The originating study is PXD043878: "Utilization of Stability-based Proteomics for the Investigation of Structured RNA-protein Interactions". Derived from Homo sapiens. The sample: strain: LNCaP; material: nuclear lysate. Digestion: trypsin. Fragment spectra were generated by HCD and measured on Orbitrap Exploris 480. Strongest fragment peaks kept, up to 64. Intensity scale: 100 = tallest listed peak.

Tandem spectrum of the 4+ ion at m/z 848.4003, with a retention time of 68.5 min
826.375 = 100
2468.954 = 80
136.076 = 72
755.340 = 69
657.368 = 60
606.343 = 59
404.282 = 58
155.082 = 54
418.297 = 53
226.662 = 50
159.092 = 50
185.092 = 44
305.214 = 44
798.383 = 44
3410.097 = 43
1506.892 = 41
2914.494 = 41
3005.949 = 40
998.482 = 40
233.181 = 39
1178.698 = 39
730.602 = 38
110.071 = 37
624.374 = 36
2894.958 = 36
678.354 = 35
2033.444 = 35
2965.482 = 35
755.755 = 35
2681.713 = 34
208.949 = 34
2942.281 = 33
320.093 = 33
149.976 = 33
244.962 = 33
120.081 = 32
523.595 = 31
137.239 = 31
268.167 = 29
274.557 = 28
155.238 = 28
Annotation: y6 = 657.368 | y9++ = 624.374 | b1 = 404.282 | b3 = 606.343 | b4 = 755.340 | b5 = 826.375 | a5 = 798.383 | PGL internal = 268.167 | immonium W = 159.092 | intact tag = 305.214
Interpretation: (tmtpro)-VDSC(mmts)APGLC(mmts)PDWDSWDASK(tmtpro)PVTNAR (prob. 0.90)
Chemical formula: C133[13C]14H226N34[15N]4O45S4
Precursor mass error: -2.3 ppm
Bonds covered: 6 of 24
Protein match: Filamin-A (FLNA, P21333)
Protein's organism: Homo sapiens
Precursor neutral mass: 3389.572 Da
Peptide ends: one end was not made by the enzyme
Order not shown by the fragments: D2-S3, P6-D16, A17-K19, P20-R25